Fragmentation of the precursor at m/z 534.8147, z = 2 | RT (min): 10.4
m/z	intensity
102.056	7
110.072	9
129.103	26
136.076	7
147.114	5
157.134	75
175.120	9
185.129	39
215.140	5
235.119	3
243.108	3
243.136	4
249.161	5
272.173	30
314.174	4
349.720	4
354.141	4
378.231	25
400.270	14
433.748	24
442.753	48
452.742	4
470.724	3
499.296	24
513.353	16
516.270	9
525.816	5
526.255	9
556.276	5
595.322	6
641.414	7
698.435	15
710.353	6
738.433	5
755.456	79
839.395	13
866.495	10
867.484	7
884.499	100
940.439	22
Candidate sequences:
1. ALEGGQLKPR (99%)
PTMs: none
Formula: C46H81N15O14
Bonds covered: 9 of 9
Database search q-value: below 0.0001
Protein: Transcription antitermination protein NusB (nusB, Q72CT6)
Location: 143-152
Species: Nitratidesulfovibrio vulgaris
Precursor neutral mass: 1067.615 Da
Fragment matches: 175.120 y1 | 272.173 y2 | 400.270 y3 | 513.353 y4 | 641.414 y5 | 698.435 y6 | 349.720 y6²⁺ | 755.456 y7 | 378.231 y7²⁺ | 884.499 y8 | 442.753 y8²⁺ | 499.296 y9²⁺ | 185.129 b2 | 314.174 b3 | 556.276 b6 | 738.433 y7-NH3 | 866.495 y8-H2O | 433.748 y8-H2O²⁺ | 157.134 a2 | 215.140 internal-LE-CO | 243.108 internal-GGQ | 243.136 internal-LE | 102.056 Imm-E
Further peaks fit a co-eluting peptide: KTEDYISGR, 2+, precursor 534.77. Ions: 595.322 y5 | 710.353 y6 | 839.395 y7 | 940.439 y8

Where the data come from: Species listed for the study: Nitratidesulfovibrio vulgaris str. Hildenborough and Methanococcus maripaludis S2. The enzyme used for digestion was trypsin. Instrument used: Orbitrap Exploris 480. Fragmentation used: HCD.